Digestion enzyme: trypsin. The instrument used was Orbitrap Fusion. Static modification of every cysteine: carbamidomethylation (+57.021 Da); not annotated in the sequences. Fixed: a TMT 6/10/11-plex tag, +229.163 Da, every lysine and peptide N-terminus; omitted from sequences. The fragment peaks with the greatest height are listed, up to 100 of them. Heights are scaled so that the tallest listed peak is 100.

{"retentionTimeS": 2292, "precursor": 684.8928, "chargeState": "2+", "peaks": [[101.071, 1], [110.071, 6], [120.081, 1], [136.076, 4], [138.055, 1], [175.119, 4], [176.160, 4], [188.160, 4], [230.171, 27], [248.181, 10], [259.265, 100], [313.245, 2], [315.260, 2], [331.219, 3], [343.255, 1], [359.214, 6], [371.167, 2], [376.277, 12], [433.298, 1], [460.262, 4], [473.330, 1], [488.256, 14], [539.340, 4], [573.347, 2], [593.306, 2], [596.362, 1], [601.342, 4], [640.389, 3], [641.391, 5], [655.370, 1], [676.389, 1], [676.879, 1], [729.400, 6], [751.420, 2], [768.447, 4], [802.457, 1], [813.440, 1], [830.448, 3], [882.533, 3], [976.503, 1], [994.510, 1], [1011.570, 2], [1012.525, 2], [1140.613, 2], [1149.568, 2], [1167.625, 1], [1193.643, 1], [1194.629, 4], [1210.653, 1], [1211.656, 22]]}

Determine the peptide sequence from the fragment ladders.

From precursor m/z 684.8928 and charge 2+, the neutral mass comes to 1367.771 Da.

y series, C-terminal residue first, counted from water plus a proton (19.018):
y1 376.277: +357.259 = K(+229.16)
y2 539.340: +163.063 = Y
y3 640.389: +101.049 = T
y4 768.447: +128.058 = Q
From: last y ion; to: whole peptide (MH+); difference: 600.33 = a gap, not read here

b series from the N-terminal end, starting value H+ (1.007):
b1 359.214: +358.207 = E with the terminal +229.16
b2 488.256: +129.042 = E
b3 601.342: +113.086 = L/I
b4 729.400: +128.058 = Q
b5 830.448: +101.048 = T
Step from the final b ion to the whole peptide (MH+ - H2O): 520.32 = possibly K(+229.16) + Y

Peptide matched to the spectrum: EEIQTYK, computed mass 1367.770 Da. Caveat: nothing in these steps tells L from I.

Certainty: very strong, 99%
Fragment ions:
* 376.277 = y1
* 539.340 = y2
* 640.389 = y3
* 768.447 = y4
* 359.214 = b1
* 488.256 = b2
* 601.342 = b3
* 729.400 = b4
* 830.448 = b5
* 751.420 = y4-NH3
* 331.219 = a1
* 460.262 = a2
* 573.347 = a3
* 802.457 = a5
* 101.071 = Q immonium
* 136.076 = Y immonium
* 230.171 = intact tag